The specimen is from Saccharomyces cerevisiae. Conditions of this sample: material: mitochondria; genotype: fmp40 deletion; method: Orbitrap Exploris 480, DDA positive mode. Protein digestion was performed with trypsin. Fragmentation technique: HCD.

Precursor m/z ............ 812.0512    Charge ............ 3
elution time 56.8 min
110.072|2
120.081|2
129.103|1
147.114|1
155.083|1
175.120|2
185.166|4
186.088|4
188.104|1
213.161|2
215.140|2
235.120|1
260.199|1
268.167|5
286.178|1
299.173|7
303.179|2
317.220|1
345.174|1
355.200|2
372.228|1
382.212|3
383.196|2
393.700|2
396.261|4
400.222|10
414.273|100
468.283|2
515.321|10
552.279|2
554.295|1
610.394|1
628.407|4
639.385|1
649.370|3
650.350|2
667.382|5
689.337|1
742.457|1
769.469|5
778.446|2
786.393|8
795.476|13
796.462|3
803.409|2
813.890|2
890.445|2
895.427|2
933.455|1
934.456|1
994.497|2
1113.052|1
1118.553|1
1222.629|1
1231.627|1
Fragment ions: imm(H) = 110.072; imm(F) = 120.081; y1 = 175.120; a2 = 188.104; y5 2+ = 345.174; y6 2+ = 393.700; y4 = 552.279; y5 = 689.337; y6 = 786.393; y7 = 933.455
Putative peptide: NTM[Oxidation]GLIHNLEM[Oxidation]NTFPHFTER 0.90
Modified residues: oxidation on M3 and oxidation on M11 | Calculated mass: 2433.1206 Da | Precursor mass error: +4.6 ppm | Matched intensity: 9% | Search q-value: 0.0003 | Protein match: MICOS subunit MIC26 (MIC26, P50087) | Species: Saccharomyces cerevisiae | Observed mass: 2433.132 Da | Residues whose order the peaks leave open: N1-T13, F17-E19